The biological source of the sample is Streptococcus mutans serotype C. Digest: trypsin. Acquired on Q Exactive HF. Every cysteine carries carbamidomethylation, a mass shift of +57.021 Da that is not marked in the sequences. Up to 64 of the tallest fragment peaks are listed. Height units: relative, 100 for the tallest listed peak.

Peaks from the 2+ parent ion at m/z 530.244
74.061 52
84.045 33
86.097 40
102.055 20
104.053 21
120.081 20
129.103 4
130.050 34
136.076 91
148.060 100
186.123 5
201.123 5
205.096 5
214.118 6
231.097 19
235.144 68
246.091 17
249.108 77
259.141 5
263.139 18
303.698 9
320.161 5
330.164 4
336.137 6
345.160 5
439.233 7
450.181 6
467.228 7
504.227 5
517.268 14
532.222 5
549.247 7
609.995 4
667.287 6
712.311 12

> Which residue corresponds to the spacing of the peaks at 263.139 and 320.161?
They sit 57.022 apart, and that matches glycine (G) (residue mass 57.021).

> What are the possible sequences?
YVGFMNVTE
P(correct): 0.99

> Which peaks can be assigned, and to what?
- 74.06: immonium T
- 84.05: immonium E-H2O
- 102.06: immonium E
- 104.05: immonium M
- 120.08: immonium F
- 130.05: y1-H2O
- 136.08: immonium Y
- 148.06: y1
- 186.12: internal-NV-CO
- 201.12: internal-VT
- 205.10: internal-GF
- 214.12: internal-NV
- 231.10: y2-H2O
- 235.14: a2
- 246.09: internal-MN
- 249.11: y2
- 263.14: b2
- 320.16: b3
- 330.16: y3-H2O
- 336.14: internal-GFM
- 345.16: internal-MNV
- 439.23: a4
- 450.18: internal-GFMN
- 467.23: b4
- 712.31: b6

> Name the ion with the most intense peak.
The ion observed at m/z 148.060 is y1. It represents the last residue (E), charge 1+.

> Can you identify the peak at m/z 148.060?
Ion: y1. m/z: 148.060. Corresponds to the last residue (E), charge 1+.

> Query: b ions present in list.
b2, b3, b4 and b6.